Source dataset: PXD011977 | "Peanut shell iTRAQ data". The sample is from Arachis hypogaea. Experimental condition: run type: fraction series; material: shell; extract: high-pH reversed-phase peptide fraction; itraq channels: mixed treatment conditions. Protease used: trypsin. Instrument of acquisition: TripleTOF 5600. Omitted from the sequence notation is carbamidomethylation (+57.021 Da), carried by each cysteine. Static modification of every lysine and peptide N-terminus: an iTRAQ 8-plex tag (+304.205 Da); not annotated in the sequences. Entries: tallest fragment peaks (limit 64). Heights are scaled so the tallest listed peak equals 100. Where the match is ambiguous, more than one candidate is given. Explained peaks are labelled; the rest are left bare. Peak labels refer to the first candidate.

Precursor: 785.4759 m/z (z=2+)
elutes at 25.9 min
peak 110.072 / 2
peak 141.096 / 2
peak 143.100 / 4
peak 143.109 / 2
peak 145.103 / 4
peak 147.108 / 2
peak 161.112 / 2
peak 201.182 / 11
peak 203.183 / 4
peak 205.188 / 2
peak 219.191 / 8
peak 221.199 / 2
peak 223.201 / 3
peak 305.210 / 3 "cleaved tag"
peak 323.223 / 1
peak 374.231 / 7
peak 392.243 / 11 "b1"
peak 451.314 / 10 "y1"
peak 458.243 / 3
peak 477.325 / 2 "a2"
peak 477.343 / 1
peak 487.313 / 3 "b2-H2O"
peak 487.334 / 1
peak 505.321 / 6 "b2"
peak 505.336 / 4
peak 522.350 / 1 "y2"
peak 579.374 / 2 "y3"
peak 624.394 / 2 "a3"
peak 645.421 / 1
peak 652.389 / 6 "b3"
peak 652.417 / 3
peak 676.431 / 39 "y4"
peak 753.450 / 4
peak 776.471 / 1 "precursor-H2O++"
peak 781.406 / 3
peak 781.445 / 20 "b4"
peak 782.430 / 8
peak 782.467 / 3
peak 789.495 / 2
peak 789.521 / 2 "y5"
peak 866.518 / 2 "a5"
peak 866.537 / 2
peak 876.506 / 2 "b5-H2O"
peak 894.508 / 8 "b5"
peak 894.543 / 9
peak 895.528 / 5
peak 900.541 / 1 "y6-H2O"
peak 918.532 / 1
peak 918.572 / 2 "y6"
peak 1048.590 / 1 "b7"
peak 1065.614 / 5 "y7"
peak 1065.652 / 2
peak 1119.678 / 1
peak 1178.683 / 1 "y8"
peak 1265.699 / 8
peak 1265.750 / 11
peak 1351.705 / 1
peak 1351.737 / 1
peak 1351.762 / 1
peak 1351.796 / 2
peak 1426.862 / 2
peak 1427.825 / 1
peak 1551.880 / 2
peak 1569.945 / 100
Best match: SIFEIPGAK - 0.99
Elemental formula: C59[13C]14H120N16[15N]2O19 | Mass error: -1.0 ppm | Share of listed intensity explained: 36% | Bond coverage: 8 of 8 | Neutral mass: 1568.937 Da